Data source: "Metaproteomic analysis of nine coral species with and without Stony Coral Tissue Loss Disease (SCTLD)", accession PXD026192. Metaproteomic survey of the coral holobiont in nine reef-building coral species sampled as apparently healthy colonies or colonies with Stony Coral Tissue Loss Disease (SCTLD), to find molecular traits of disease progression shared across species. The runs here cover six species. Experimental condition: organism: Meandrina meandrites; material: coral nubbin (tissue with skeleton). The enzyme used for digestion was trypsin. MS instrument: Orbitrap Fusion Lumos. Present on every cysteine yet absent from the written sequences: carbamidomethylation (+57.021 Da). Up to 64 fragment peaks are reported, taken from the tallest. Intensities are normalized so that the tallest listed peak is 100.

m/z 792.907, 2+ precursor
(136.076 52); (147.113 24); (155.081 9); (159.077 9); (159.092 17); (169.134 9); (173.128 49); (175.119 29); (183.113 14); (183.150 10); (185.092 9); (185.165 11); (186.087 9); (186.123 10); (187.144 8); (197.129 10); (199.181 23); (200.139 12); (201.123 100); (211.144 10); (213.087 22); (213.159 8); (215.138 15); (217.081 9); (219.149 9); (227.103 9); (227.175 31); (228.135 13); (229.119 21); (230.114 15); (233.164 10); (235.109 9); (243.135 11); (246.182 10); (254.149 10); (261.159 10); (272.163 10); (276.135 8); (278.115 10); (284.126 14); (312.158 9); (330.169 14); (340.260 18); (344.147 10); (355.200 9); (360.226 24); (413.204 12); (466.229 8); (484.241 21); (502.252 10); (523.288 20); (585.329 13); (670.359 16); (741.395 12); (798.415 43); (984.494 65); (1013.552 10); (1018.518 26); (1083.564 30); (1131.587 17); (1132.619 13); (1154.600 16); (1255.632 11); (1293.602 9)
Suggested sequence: SLETAVWGAFYNVK
Conf.: 99%
Chemical formula: C75H109N17O21
Theoretical neutral mass: 1583.7984 Da
Cleavages seen: 12 of 13
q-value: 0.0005
Neutral mass: 1583.799 Da
Peak labels:
(136.076 52) "imm. Y"; (147.113 24) "y1"; (155.081 9) "unknown"; (159.077 9) "unknown"; (159.092 17) "imm. W"; (169.134 9) "unknown"; (173.128 49) "a2"; (175.119 29) "unknown"; (183.113 14) "b2-H2O"; (183.150 10) "unknown"; (185.092 9) "unknown"; (185.165 11) "unknown"; (186.087 9) "unknown"; (186.123 10) "unknown"; (187.144 8) "unknown"; (197.129 10) "unknown"; (199.181 23) "unknown"; (200.139 12) "unknown"; (201.123 100) "b2"; (211.144 10) "unknown"; (213.087 22) "unknown"; (213.159 8) "unknown"; (215.138 15) "internal LE-CO"; (217.081 9) "unknown"; (219.149 9) "unknown"; (227.103 9) "unknown"; (227.175 31) "unknown"; (228.135 13) "unknown"; (229.119 21) "unknown"; (230.114 15) "unknown"; (233.164 10) "unknown"; (235.109 9) "unknown"; (243.135 11) "internal LE"; (246.182 10) "y2"; (254.149 10) "internal TAV-H2O"; (261.159 10) "unknown"; (272.163 10) "internal TAV"; (276.135 8) "internal GAF"; (278.115 10) "internal YN"; (284.126 14) "unknown"; (312.158 9) "b3-H2O"; (330.169 14) "b3"; (340.260 18) "unknown"; (344.147 10) "unknown"; (355.200 9) "unknown"; (360.226 24) "y3"; (413.204 12) "b4-H2O"; (466.229 8) "unknown"; (484.241 21) "b5-H2O"; (502.252 10) "b5"; (523.288 20) "y4"; (585.329 13) "unknown"; (670.359 16) "y5"; (741.395 12) "y6"; (798.415 43) "y7"; (984.494 65) "y8"; (1013.552 10) "unknown"; (1018.518 26) "unknown"; (1083.564 30) "y9"; (1131.587 17) "unknown"; (1132.619 13) "unknown"; (1154.600 16) "y10"; (1255.632 11) "unknown"; (1293.602 9) "unknown"